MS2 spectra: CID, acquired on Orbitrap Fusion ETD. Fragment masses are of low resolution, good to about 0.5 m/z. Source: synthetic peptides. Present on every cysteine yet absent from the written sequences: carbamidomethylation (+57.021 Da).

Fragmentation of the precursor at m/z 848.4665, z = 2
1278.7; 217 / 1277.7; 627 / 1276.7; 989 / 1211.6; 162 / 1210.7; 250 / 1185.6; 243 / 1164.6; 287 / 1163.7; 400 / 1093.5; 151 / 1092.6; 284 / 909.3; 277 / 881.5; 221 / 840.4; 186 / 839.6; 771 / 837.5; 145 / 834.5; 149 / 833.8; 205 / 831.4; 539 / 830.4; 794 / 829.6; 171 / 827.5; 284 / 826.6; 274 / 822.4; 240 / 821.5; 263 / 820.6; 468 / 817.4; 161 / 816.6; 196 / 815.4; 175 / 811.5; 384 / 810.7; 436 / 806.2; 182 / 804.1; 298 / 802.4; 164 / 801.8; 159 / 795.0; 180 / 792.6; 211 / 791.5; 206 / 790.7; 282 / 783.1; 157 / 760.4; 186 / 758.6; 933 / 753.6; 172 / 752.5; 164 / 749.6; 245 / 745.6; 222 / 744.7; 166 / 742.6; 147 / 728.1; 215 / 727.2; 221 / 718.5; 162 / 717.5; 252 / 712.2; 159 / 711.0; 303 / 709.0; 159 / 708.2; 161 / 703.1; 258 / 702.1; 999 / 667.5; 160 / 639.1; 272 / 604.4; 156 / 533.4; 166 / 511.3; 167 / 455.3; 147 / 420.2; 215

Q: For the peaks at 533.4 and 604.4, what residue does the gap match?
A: The spacing comes out at 71.0. That corresponds to alanine (A), residue mass 71.0.

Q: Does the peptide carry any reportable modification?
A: No, nothing to report.

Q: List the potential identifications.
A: ISLVLGGDHSLAIGSISG (confidence 0.99)

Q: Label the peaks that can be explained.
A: b13 1276.7; precursor-H2O++ 839.6; b13 isotope 1277.7; b12 1163.7; b15++ 711.0; b12 isotope 1164.6; b11 1092.6; y8 717.5; y5 420.2; y6 533.4; y7 604.4; b11 isotope 1093.5

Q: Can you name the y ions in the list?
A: y5, y6, y7 and y8.

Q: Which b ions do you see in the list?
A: b11, b12, b13 and b15.